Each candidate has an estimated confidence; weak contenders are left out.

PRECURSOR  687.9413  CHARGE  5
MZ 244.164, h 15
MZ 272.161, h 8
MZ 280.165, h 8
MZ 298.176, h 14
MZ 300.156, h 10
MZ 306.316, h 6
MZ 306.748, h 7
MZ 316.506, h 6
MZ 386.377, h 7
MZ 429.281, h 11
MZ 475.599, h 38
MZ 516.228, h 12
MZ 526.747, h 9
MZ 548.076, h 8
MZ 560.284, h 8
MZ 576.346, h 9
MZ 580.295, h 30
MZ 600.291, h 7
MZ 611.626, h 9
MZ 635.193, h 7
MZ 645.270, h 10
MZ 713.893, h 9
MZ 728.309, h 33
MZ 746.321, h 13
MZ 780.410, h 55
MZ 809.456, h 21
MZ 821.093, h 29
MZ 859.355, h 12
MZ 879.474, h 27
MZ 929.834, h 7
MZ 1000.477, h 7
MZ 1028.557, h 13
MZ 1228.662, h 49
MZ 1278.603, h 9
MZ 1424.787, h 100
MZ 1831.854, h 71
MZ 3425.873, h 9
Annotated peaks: 429.281 (y(4)); 576.346 (y(5) +F); 1028.557 (y(9)); 1228.662 (y(11) +TV); 1424.787 (y(13) +PV); 475.599 (y(13)+++); 300.156 (b(2) +(cam)-LE); 516.228 (b(4) +SE); 645.270 (b(5) +E); 746.321 (b(6) +T); 280.165 (y(5)-NH3++); 728.309 (b(6)-H2O); 859.355 (b(7)-H2O); 272.161 (a(2)); 298.176 (internal PVT)
Top hit: (cam)-LESEETMVLEAHDAQGDVPVTVTVHDFPGKK
Confidence in the match: 30%
Runners-up: LE(cam)SEETMVLEAHDAQGDVPVTVTVHDFPGKK (prob. 5%)
The doubt is over which residue is modified.
Precursor neutral mass: 3434.670 Da

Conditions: The sample is from Homo sapiens. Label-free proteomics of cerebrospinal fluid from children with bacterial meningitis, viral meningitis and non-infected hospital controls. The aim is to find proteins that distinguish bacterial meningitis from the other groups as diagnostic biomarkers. The sample: material: cerebrospinal fluid. The protease here was trypsin. Acquisition was done on Q Exactive. Multiply charged fragments may be listed at their singly charged m/z, since the data were charge-deconvoluted.